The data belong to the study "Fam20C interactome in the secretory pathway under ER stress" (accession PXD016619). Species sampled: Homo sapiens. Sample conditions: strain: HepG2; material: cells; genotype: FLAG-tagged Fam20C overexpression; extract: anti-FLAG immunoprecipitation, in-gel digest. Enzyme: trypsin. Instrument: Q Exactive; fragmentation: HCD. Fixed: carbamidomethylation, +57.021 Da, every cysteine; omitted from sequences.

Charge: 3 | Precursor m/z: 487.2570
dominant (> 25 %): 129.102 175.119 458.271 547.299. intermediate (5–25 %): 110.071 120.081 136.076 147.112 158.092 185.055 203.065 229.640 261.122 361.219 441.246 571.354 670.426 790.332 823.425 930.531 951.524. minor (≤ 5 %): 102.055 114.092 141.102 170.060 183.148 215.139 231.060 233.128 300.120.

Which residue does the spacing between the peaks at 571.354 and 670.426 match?
Measured gap 99.072 versus residue mass 99.068: a match to valine (V).

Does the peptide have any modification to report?
No, none.

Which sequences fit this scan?
DDNGKPYVLPSVR
Reliability: 99%

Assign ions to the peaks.
immonium Y at 136.076 | y1-NH3 at 158.092 | y1 at 175.119 | a2 at 203.065 | y4²⁺ at 229.640 | b2 at 231.060 | int. PY-CO at 233.128 | int. PY at 261.122 | y3 at 361.219 | y4-NH3 at 441.246 | y4 at 458.271 | y5 at 571.354 | y6 at 670.426 | b7 at 790.332 | y8 at 930.531

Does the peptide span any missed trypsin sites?
Zero.